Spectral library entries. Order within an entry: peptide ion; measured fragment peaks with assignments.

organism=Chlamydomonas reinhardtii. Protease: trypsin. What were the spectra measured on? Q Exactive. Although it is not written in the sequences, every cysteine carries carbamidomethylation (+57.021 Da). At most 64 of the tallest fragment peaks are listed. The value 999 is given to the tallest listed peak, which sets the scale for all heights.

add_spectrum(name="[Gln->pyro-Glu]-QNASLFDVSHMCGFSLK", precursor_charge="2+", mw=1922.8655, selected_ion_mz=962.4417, peaks=[
    (226.079, 29, "b2"),
    (252.104, 41),
    (263.106, 24),
    (294.106, 34),
    (297.121, 56, "b3"),
    (322.108, 27),
    (339.131, 32),
    (339.151, 32),
    (347.227, 99, "y3"),
    (348.196, 34),
    (366.140, 67, "b4-H2O"),
    (367.124, 33, "b4-NH3"),
    (384.158, 117, "b4"),
    (390.120, 37),
    (439.200, 29),
    (440.286, 24),
    (451.228, 31),
    (466.901, 30),
    (470.246, 31),
    (479.225, 178, "b5-H2O"),
    (481.224, 18, "y8-H2O^2"),
    (494.303, 42, "y4"),
    (497.236, 102, "b5"),
    (499.246, 33),
    (562.290, 18),
    (574.187, 24),
    (583.285, 27, "y10^2"),
    (584.289, 33),
    (615.237, 26),
    (644.300, 24, "b6"),
    (645.307, 26),
    (646.307, 34),
    (681.347, 33),
    (692.261, 24),
    (694.383, 37),
    (698.441, 24),
    (711.348, 47, "y6"),
    (715.325, 26),
    (745.300, 23),
    (760.336, 19),
    (771.316, 31),
    (787.289, 44),
    (814.319, 28),
    (829.366, 37),
    (835.292, 41),
    (842.390, 80, "y7"),
    (849.879, 26),
    (862.941, 27),
    (885.472, 18),
    (939.918, 21),
    (954.945, 38),
    (980.446, 65),
    (1044.537, 22),
    (1066.484, 106, "y9"),
    (1081.419, 25),
    (1151.442, 20),
    (1152.453, 20),
    (1166.561, 28),
    (1280.585, 19, "y11"),
    (1282.545, 53),
    (1282.596, 18),
    (1427.633, 19, "y12"),
    (1905.872, 83),
    (1923.867, 999, "prec")
])
Probability: 0.99

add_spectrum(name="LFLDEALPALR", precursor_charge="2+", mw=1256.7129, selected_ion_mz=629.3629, peaks=[
    (227.108, 71),
    (229.121, 65),
    (233.076, 23),
    (233.171, 487),
    (242.153, 97),
    (261.162, 138, "b2"),
    (330.168, 107),
    (358.163, 100, "internal-LDE"),
    (366.166, 124),
    (390.207, 138),
    (439.266, 87, "y4-NH3"),
    (441.234, 106),
    (443.773, 14),
    (447.228, 103),
    (453.239, 192),
    (456.293, 450, "y4"),
    (457.265, 136),
    (472.252, 116),
    (505.231, 78, "internal-FLDE"),
    (513.229, 97),
    (513.789, 112),
    (542.292, 121),
    (555.296, 149),
    (564.322, 133),
    (569.376, 309, "y5"),
    (571.908, 53),
    (572.823, 177, "y10^2"),
    (576.263, 106),
    (590.308, 69),
    (590.675, 52),
    (618.313, 97, "b5"),
    (625.295, 52),
    (640.415, 522, "y6"),
    (641.770, 26),
    (689.345, 23, "b6"),
    (689.915, 11),
    (690.312, 113),
    (701.397, 90),
    (702.335, 141),
    (754.449, 51),
    (758.792, 11),
    (769.452, 356, "y7"),
    (772.378, 21),
    (774.444, 44),
    (800.467, 272),
    (800.755, 81),
    (802.689, 44),
    (805.451, 83),
    (808.438, 120),
    (814.427, 112),
    (844.396, 20),
    (866.472, 83, "y8-H2O"),
    (884.485, 999, "y8"),
    (885.463, 54),
    (887.394, 30),
    (894.454, 56),
    (928.460, 59),
    (942.448, 78),
    (997.565, 369, "y9"),
    (1027.589, 87)
])
Probability: 0.99

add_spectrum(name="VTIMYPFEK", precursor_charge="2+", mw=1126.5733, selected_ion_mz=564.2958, peaks=[
    (217.142, 56),
    (245.131, 42, "internal-IM"),
    (258.147, 31, "y2-H2O"),
    (263.140, 34),
    (277.167, 38),
    (296.201, 45, "b3-H2O"),
    (346.184, 35),
    (363.175, 44),
    (369.247, 26),
    (374.178, 23),
    (379.132, 24),
    (408.196, 54, "internal-IMY"),
    (423.213, 17),
    (423.226, 31, "y3"),
    (445.253, 19, "b4"),
    (462.274, 30),
    (477.210, 40),
    (482.260, 35),
    (505.214, 27),
    (520.276, 839, "y4"),
    (521.266, 42),
    (522.840, 11),
    (540.224, 43),
    (547.285, 31),
    (557.382, 32),
    (580.320, 31),
    (612.293, 29),
    (617.292, 109),
    (634.292, 40),
    (650.259, 105),
    (665.319, 88, "y5-H2O"),
    (683.338, 691, "y5"),
    (686.204, 13),
    (781.353, 41),
    (796.365, 27, "y6-H2O"),
    (814.380, 999, "y6"),
    (815.364, 42),
    (817.525, 21),
    (824.366, 38),
    (927.429, 34),
    (927.472, 609, "y7"),
    (928.915, 12),
    (930.153, 19),
    (1010.499, 21, "y8-H2O"),
    (1011.497, 35, "y8-NH3"),
    (1028.480, 40),
    (1028.513, 326, "y8"),
    (1028.580, 43),
    (1029.237, 16),
    (1040.492, 52)
])
Probability: 0.99